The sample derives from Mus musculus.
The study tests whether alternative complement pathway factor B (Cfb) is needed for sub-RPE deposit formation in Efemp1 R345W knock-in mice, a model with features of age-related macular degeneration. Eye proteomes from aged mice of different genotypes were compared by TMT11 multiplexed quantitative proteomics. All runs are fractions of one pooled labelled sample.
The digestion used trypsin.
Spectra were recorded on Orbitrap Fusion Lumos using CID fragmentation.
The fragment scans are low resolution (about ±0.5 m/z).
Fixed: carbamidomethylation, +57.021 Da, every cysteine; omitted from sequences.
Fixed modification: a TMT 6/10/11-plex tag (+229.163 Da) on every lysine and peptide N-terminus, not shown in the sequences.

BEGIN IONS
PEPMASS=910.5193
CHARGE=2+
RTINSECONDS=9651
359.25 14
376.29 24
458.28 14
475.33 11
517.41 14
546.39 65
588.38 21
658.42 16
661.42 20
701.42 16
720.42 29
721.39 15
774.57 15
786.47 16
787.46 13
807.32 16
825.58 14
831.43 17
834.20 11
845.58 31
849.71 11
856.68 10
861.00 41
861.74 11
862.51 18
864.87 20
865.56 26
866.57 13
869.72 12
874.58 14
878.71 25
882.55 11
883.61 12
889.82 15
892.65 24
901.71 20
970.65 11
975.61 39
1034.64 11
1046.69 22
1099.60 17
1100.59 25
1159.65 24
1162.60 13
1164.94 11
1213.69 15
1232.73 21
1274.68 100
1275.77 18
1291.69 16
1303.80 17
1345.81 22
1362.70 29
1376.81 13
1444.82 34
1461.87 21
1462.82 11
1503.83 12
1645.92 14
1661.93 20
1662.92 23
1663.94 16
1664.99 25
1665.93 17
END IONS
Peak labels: 1274.68 [b(10)]; 546.39 [y(3)]; 975.61 [b(7)]; 1444.82 [b(12)]; 845.58 [y(6)]; 720.42 [a(5)]; 376.29 [y(1) or a(2)]; 1159.65 [b(9)]; 1046.69 [b(8)]; 1345.81 [b(11)]; 1232.73 [y(9)]; 588.38 [b(4)]; 901.71 [precursor-H2O(2+)]; 661.42 [y(4)]; 862.51 [b(6)]; 1275.77 [b(10) 13C]; 1303.80 [y(10)]; 774.57 [y(5)]; 359.25 [y(1)-NH3]; 517.41 [b(3)]; 1503.83 [y(12)]; 475.33 [y(2)]
Candidates, best first:
#1 SSLACNIALDAVK (99%)
Chemical formula: C73[13C]8H140N18[15N]2O24S; Monoisotopic mass: 1819.0279 Da; Precursor error: -2.1 ppm; Protein match: T-complex protein 1 subunit gamma (Cct3, P80318); Protein positions: 169-181; Species: Mus musculus; Measured neutral mass: 1819.024 Da; Order taken from the database: S2-L3, C5-N6